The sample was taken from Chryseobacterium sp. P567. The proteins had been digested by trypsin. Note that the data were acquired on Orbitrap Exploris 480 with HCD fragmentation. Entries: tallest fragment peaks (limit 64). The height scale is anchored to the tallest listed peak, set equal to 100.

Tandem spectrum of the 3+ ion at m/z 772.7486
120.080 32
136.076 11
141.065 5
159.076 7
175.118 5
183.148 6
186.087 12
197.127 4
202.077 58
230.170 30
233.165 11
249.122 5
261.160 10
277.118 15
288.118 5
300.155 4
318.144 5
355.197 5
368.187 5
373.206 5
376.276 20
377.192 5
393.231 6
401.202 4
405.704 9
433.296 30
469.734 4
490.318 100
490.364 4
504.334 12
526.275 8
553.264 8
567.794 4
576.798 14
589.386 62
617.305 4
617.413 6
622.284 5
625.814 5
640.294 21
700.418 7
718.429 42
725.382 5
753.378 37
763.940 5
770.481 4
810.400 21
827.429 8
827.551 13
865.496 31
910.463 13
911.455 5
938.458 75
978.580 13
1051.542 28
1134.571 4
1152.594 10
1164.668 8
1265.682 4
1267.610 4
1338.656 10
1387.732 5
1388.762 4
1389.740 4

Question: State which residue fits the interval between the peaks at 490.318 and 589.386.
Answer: For a gap of 99.068, the match is valine (V), with residue mass 99.068.

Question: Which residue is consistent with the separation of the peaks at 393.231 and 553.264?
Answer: For a gap of 160.033, the match is cysteine (C) with carbamidomethylation, with residue mass 160.031.

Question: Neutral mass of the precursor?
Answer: Taking the proton mass 1.00728 off the m/z and then multiplying by 3 gives 2315.224 Da.

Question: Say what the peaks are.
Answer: {"y1": 376.276, "y2": 433.296, "y3": 490.318, "y4": 589.386, "y5": 718.429, "y6": 865.496, "y7": 978.580, "y10": 1265.682, "b1": 393.231, "b2": 553.264, "b3": 640.294, "b4": 753.378, "b5": 810.400, "b6": 938.458, "b7": 1051.542, "b8": 1152.594, "b9": 1267.610, "b10": 1338.656, "y5-H2O": 700.418, "b3-H2O": 622.284, "b8-H2O": 1134.571, "a4": 725.382, "a6": 910.463, "int(GQ)": 186.087, "int(LF-CO)": 233.165, "int(FE-CO)": 249.122, "int(LF)": 261.160, "int(FE)": 277.118, "int(TN[Deamidated]A)": 288.118, "int(N[Deamidated]AL)": 300.155, "int(ITN[Deamidated]A)": 401.202, "imm F": 120.080, "imm Y": 136.076, "tag ion": 230.170}

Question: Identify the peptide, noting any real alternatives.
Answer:
#1 [TMT6plex]-YC[Carbamidomethyl]SLGQITN[Deamidated]ALFEVGGK[TMT6plex] | 98%